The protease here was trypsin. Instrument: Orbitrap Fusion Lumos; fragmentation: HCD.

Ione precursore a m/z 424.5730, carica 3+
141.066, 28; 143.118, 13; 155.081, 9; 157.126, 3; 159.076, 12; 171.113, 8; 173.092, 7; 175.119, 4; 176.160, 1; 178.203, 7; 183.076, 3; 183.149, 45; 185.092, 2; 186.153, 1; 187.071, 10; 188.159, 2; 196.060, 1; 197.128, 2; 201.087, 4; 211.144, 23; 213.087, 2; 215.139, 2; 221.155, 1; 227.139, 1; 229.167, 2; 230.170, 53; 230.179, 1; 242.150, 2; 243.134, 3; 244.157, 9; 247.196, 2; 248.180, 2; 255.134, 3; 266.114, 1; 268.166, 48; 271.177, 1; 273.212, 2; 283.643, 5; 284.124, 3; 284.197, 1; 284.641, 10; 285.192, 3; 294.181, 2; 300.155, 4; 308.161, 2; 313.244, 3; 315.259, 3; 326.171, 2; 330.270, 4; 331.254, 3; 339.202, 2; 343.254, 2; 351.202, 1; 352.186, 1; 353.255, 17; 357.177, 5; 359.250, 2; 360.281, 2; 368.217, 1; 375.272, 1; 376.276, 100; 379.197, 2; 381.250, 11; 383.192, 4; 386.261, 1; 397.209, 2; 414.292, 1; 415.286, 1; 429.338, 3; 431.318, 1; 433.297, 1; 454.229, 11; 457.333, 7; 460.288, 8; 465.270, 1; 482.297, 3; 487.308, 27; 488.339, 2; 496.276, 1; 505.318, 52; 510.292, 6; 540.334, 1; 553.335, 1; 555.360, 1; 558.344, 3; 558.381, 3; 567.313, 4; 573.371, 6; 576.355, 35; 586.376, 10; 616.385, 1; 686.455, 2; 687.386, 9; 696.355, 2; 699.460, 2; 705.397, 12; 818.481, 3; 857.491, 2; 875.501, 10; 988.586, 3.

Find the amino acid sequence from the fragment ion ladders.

Precursor record: m/z 424.5730 | charge 3+ | neutral mass 1270.697 Da.

Series: y; read from: C-terminus; start: water plus a proton (19.018):
y1 376.276: +357.258 = K(+229.16)
y2 505.318: +129.042 = E
y3 576.355: +71.037 = A
y4 705.397: +129.042 = E
y5 818.481: +113.084 = L/I
y6 875.501: +57.020 = G
y7 988.586: +113.085 = L/I
From: last y ion; to: whole peptide (MH+); difference: 283.12 = tentatively P + W, order unknown

Start at 1.007 (a proton) and follow the b series from the N-terminus:
b? 187.071: +186.064 = tentatively W, or A + D, or E + G, order unknown
b? 284.124: +97.053 = P
b? 397.209: +113.085 = L/I
b? 454.229: +57.020 = G
b? 567.313: +113.084 = L/I
b? 696.355: +129.042 = E
Gap from the last b ion to MH+ - H2O: 557.34 = a gap of unknown composition

Sequence with mass gaps: <gap 186.064>PLGLEAEK[TMT6plex]. Any L could be I.

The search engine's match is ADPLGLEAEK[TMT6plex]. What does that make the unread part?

186.064 = AD (calculated 186.064)
Total: 1270.697 Da calculated, 1270.697 Da from the precursor.

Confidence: very high, 99%
Peak assignments: 376.276 (y1); 505.318 (y2); 576.355 (y3); 705.397 (y4); 818.481 (y5); 875.501 (y6); 988.586 (y7); 187.071 (b2); 284.124 (b3); 397.209 (b4); 454.229 (b5); 567.313 (b6); 696.355 (b7); 359.250 (y1-NH3); 487.308 (y2-H2O); 244.157 (y2-H2O^2); 558.344 (y3-H2O); 687.386 (y4-H2O); 857.491 (y6-H2O); 266.114 (b3-H2O); 379.197 (b4-H2O); 159.076 (a2); 143.118 (int LG-CO); 171.113 (int LG); 173.092 (int EA-CO); 183.076 (int EA-H2O); 183.149 (int PL-CO); 185.092 (int DP-CO); 201.087 (int EA); 211.144 (int PL); 213.087 (int DP); 215.139 (int LE-CO); 243.134 (int LE); 268.166 (int PLG); 284.197 (int LGL); 300.155 (int GLE); 326.171 (int DPL); 381.250 (int PLGL); 383.192 (int DPLG); 510.292 (int PLGLE); 230.170 (tag ion)